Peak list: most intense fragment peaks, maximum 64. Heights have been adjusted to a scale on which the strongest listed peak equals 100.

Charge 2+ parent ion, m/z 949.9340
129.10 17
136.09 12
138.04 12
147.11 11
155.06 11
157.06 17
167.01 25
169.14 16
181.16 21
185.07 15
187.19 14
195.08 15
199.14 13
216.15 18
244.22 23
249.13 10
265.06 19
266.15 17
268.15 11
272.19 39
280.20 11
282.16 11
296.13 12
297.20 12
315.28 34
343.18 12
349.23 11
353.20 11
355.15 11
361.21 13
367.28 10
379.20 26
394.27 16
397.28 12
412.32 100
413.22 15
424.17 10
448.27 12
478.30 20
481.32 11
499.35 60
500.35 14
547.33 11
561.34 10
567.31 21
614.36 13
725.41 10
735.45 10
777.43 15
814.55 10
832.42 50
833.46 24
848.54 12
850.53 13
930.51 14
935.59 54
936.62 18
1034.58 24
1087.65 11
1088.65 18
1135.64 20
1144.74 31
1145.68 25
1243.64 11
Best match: GEGVSQVGPGTPPAPES[Phospho]PR
Match probability: 99%
Mods: phosphorylation on S17
Chemical formula: C77H124N23O31P
Calculated monoisotopic mass: 1897.8571 Da
Explained intensity: 37%
Protein match: 182 kDa tankyrase-1-binding protein (Tnks1bp1, P58871)
Residues: 523-541
Taxon: Mus musculus
Precursor neutral mass: 1897.853 Da
Identified fragments:
129.10 17 none
136.09 12 none
138.04 12 none
147.11 11 none
155.06 11 none
157.06 17 none
167.01 25 none
169.14 16 b_2-H2O
181.16 21 none
185.07 15 none
187.19 14 b_2
195.08 15 none
199.14 13 none
216.15 18 a_3
244.22 23 b_3
249.13 10 none
265.06 19 none
266.15 17 none
268.15 11 none
272.19 39 y_2
280.20 11 none
282.16 11 none
296.13 12 none
297.20 12 none
315.28 34 a_4
343.18 12 b_4
349.23 11 none
353.20 11 none
355.15 11 none
361.21 13 none
367.28 10 none
379.20 26 none
394.27 16 none
397.28 12 none
412.32 100 b_5-H2O
413.22 15 b_5-H2O isotope
424.17 10 none
448.27 12 none
478.30 20 none
481.32 11 none
499.35 60 none
500.35 14 none
547.33 11 none
561.34 10 none
567.31 21 y_5-H3PO4
614.36 13 none
725.41 10 none
735.45 10 y_7-H3PO4 or y_14++
777.43 15 none
814.55 10 none
832.42 50 y_8-H3PO4
833.46 24 none
848.54 12 none
850.53 13 b_10-H2O
930.51 14 y_8
935.59 54 none
936.62 18 none
1034.58 24 none
1087.65 11 y_11-H3PO4
1088.65 18 y_10
1135.64 20 none
1144.74 31 y_12-H3PO4
1145.68 25 none
1243.64 11 y_13-H3PO4

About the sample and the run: The sample was taken from Mus musculus. Acquisition instrument: Orbitrap Fusion Lumos. Low-resolution MS/MS; allow 0.5 m/z on fragment masses.